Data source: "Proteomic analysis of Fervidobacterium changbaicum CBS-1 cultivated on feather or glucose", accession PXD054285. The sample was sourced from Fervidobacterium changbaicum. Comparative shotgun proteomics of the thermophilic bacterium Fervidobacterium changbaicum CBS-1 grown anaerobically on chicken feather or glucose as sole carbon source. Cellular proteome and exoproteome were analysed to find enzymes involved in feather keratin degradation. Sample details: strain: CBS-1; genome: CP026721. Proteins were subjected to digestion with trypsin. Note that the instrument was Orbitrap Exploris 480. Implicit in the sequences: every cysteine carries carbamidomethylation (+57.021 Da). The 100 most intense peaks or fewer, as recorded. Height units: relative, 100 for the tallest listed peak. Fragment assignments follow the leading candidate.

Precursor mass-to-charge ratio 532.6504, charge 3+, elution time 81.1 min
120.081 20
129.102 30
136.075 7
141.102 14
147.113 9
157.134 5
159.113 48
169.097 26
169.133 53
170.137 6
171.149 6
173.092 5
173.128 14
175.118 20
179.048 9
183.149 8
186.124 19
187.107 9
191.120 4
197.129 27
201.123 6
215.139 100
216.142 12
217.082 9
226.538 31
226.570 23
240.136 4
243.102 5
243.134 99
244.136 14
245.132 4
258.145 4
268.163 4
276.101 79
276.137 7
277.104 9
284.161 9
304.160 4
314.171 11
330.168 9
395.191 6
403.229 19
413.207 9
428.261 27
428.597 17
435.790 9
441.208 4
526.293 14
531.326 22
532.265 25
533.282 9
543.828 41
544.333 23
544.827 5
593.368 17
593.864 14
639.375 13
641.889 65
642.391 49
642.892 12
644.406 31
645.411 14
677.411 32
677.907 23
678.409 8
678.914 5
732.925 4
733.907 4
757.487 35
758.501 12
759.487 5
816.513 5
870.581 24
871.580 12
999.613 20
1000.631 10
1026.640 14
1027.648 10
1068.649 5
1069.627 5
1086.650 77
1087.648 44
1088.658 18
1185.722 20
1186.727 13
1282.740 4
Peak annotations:
int. AP-CO: 141.102
int. VS-CO: 159.113
int. AP: 169.097
int. PV-CO: 169.133
int. PV-CO iso1: 170.137
y1+: 175.118
int. VS: 187.107
int. PV: 197.129
a2+: 215.139
a2+ iso1: 216.142
int. SE: 217.082
b2+: 243.134
b2+ iso1: 244.136
int. APV: 268.163
int. PVS: 284.161
y2+: 304.160
b3+: 314.171
int. SEL: 330.168
y3+: 403.229
y11+++: 428.261
y11+++ iso1: 428.597
y7++: 435.790
y9++: 543.828
y9++ iso1: 544.333
y10++: 593.368
y10++ iso1: 593.864
int. PVSELL: 639.375
y11++: 641.889
y11++ iso1: 642.391
y11++ iso2: 642.892
y5+: 644.406
y5+ iso1: 645.411
y12++: 677.411
y12++ iso1: 677.907
y12++ iso2: 678.409
y12++ iso3: 678.914
y13-H2O++: 732.925
y6+: 757.487
y7+: 870.581
y7+ iso1: 871.580
y8+: 999.613
y9-H2O+: 1068.649
y9-NH3+: 1069.627
y9+: 1086.650
y9+ iso1: 1087.648
y9+ iso2: 1088.658
y10+: 1185.722
y10+ iso1: 1186.727
Match: LEAPVSELLLKVER - very strong
Mods: none | Chemical formula: C72H126N18O22 | Theoretical neutral mass: 1594.9294 Da | Explained intensity: 71% | Backbone bonds with an ion: 11 of 13 | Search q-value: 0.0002 | Protein match: Alanine--tRNA ligase (alaS, A0AAE5XBR6) | Location: 715-728 | Species: Fervidobacterium changbaicum